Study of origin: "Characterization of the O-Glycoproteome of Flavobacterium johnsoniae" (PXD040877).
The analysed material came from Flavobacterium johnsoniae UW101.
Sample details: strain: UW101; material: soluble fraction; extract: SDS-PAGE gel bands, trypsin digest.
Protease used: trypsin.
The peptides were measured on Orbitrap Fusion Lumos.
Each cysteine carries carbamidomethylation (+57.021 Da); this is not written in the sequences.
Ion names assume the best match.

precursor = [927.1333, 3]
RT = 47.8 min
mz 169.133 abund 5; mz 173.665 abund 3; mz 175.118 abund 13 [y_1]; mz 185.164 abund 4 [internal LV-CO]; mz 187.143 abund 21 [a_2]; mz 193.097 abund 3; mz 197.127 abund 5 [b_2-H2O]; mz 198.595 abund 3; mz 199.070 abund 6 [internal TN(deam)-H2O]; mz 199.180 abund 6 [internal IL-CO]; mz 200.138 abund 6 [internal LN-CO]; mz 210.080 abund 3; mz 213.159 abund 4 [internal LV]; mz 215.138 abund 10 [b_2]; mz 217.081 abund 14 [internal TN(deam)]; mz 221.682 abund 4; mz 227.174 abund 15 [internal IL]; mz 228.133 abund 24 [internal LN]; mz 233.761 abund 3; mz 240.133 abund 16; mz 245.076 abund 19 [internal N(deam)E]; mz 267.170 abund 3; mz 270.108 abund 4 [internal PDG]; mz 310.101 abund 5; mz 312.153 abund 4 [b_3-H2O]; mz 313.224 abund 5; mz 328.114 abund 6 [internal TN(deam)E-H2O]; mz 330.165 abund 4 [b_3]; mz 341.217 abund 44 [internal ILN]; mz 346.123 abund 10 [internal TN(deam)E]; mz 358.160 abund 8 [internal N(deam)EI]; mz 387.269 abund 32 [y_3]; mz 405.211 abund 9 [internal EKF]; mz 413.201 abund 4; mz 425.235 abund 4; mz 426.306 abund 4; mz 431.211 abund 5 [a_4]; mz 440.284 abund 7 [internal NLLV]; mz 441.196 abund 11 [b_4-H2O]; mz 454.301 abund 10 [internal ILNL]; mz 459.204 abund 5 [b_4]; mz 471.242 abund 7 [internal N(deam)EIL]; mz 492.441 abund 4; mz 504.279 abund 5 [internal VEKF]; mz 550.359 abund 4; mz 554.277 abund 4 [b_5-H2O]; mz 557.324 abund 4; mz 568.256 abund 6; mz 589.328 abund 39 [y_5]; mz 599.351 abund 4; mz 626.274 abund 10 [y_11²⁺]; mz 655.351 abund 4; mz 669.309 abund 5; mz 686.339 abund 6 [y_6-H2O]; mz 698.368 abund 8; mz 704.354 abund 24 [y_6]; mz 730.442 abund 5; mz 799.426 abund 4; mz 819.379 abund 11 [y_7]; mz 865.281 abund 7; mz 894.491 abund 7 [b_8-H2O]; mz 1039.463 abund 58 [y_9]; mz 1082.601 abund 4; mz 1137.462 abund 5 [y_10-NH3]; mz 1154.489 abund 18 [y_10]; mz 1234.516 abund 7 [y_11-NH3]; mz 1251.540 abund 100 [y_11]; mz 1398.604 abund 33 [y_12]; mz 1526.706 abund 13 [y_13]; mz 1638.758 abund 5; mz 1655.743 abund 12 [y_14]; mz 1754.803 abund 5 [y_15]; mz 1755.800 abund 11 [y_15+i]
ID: LTN(deam)EILNLLVEKFPDGYDDSDVIR [near certain, 98%]
Mods: deamidation on N3
Calculated monoisotopic mass: 2778.3964 Da
Mass error: -6.6 ppm
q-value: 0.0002
Protein: DNA primase (Fjoh_2809, A5FG34)
Measured neutral mass: 2778.378 Da